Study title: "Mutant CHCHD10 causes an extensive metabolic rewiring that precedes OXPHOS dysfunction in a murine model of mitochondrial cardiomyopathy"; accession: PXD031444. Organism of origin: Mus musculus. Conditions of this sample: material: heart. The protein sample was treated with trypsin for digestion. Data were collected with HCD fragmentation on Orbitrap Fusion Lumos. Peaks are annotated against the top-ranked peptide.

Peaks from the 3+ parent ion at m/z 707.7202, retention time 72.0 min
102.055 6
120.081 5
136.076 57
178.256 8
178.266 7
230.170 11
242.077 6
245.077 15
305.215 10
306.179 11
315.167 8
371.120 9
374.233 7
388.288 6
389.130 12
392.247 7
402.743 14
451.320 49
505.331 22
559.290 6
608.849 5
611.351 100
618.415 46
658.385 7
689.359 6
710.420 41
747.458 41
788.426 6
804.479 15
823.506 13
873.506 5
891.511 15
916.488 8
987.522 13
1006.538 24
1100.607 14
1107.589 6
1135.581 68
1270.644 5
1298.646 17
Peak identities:
451.320 y1 +K[TMTpro]
611.351 y2 +C[Carbamidomethyl]
306.179 y2^2
710.420 y3 +V
823.506 y4 +L
392.247 b1 +[TMTpro]-S
505.331 b2 +I
618.415 b3 +L
747.458 b4 +E
804.479 b5 +G
891.511 b6 +S
1006.538 b7 +D
1135.581 b8 +E
1298.646 b9 +Y
873.506 b6-H2O
1107.589 a8
1270.644 a9
245.077 int DE
389.130 int EGSD
102.055 Imm-E
136.076 Imm-Y
305.215 whole tag
Possible peptides: {"[TMTpro]-SILEGSDEYLVC[Carbamidomethyl]K[TMTpro]": "99%"}
Molecular formula: C81[13C]14H155N17[15N]4O30S; Theoretical neutral mass: 2120.1321 Da; Error: +3.2 ppm; Backbone bonds with an ion: 12 of 12; Residues whose order the peaks leave open: none